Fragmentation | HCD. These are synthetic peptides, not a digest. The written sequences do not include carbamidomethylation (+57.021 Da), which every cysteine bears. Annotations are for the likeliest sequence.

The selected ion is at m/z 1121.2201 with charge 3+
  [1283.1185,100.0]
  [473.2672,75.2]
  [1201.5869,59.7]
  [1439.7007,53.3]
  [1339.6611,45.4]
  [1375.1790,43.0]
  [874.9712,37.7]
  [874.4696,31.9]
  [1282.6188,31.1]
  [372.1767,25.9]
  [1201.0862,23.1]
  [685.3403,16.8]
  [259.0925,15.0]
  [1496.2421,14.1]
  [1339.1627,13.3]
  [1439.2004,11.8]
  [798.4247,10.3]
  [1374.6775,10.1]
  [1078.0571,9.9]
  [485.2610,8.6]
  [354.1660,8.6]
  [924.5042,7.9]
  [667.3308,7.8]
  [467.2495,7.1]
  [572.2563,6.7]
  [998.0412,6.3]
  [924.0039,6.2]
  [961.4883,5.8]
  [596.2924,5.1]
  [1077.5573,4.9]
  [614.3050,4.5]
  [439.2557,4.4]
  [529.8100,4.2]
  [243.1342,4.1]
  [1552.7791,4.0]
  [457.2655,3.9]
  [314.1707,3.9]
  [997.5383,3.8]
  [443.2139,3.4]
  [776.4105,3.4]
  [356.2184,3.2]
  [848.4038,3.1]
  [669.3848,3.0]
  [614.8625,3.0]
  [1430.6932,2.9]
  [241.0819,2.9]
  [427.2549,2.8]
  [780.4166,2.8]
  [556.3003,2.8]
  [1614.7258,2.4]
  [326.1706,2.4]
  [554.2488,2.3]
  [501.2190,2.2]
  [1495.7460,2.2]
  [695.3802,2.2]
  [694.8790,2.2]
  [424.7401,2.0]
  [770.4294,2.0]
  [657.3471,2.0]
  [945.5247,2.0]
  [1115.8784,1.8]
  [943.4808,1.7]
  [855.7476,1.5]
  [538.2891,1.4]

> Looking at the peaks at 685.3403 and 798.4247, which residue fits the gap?
The residue matching the gap of 113.0844 is leucine or isoleucine (L/I), residue mass 113.0841.

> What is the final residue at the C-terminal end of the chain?
Arginine (R).

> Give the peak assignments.
y7++ at 424.7401; y8 +P at 945.5247; y8++ at 473.2672; y9++ +I at 529.8100; y11++ +GL at 614.8625; y12++ +C at 694.8790; y13++ +Y at 776.4105; y15++ +PV at 874.4696; y16++ +V at 924.0039; y17++ +F at 997.5383; y18++ +C at 1077.5573; y20++ +CS at 1201.0862; y21++ +Y at 1282.6188; y22++ +L at 1339.1627; y23++ +A at 1374.6775; y24++ +E at 1439.2004; y25++ +I at 1495.7460; b2 +EE at 259.0925; b3 +L at 372.1767; b4 +I at 485.2610; b5 +E at 614.3050; b6 +A at 685.3403; b7 +L at 798.4247; b8 +Y at 961.4883; b13 at 1614.7258; y24-NH3++ at 1430.6932; b2-H2O at 241.0819; b3-H2O at 354.1660; b4-H2O at 467.2495; b5-H2O at 596.2924; b6-H2O at 667.3308; b7-H2O at 780.4166; b8-H2O at 943.4808; a4 at 457.2655; a6 at 657.3471; a7 at 770.4294; EL internal at 243.1342; IEA internal at 314.1707; ELI internal at 356.2184; LIEA internal at 427.2549; y12++ isotope at 695.3802; y15++ isotope at 874.9712; y16++ isotope at 924.5042; y17++ isotope at 998.0412; y18++ isotope at 1078.0571; y20++ isotope at 1201.5869

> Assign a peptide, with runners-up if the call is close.
* EELIEALYCSCFVPVYCGLIPPTYRGVR - almost certain, 99%

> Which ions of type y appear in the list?
y7, y8, y9, y11, y12, y13, y15, y16, y17, y18, y20, y21, y22, y23, y24 and y25.

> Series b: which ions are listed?
b2, b3, b4, b5, b6, b7, b8 and b13.

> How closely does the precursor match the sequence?
Compared with the calculated m/z (1121.2188), the error amounts to +1.2 ppm.

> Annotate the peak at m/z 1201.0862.
That peak, m/z 1201.0862, is y20++: the last 20 residues (CSCFVPVYCGLIPPTYRGVR), charge 2+.